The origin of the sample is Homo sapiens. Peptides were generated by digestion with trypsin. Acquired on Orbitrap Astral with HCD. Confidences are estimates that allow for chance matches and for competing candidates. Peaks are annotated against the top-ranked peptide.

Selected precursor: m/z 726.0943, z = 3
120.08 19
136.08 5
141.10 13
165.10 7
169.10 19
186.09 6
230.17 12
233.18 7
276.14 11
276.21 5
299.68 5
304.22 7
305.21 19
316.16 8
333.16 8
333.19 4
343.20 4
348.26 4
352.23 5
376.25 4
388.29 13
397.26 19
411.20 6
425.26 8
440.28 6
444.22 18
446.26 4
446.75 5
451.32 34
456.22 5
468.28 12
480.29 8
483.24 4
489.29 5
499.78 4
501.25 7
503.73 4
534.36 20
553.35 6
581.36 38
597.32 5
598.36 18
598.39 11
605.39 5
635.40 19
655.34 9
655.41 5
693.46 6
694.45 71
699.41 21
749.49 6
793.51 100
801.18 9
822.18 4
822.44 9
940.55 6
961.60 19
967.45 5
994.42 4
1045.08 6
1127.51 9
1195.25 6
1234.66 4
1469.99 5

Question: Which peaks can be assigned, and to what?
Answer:
451.32 → y1 +K[+304.2071]
598.36 → y2 +M[+15.9949]
299.68 → y2++
699.41 → y3 +T
940.55 → y6 +GAL
468.28 → b1 +[+304.2071]-Y
581.36 → b2 +L
694.45 → b3 +L
793.51 → b4 +V
961.60 → b6 +PA
534.36 → y2-CH4SO
635.40 → y3-CH4SO
440.28 → a1
141.10 → internal-PA-CO
169.10 → internal-PA
186.09 → internal-QG
276.14 → internal-FQ
316.16 → internal-PAF
333.16 → internal-FQG
343.20 → internal-GALT
444.22 → internal-PAFQ
501.25 → internal-PAFQG
120.08 → imm F
136.08 → imm Y
305.21 → intact tag

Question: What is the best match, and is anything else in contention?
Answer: [+304.2071]-YLLVPAFQGALTM[+15.9949]K[+304.2071] (0.99)

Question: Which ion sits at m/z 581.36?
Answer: The ion b2 gives the peak at m/z 581.36; it corresponds to the first 2 residues (YL), charge 1+.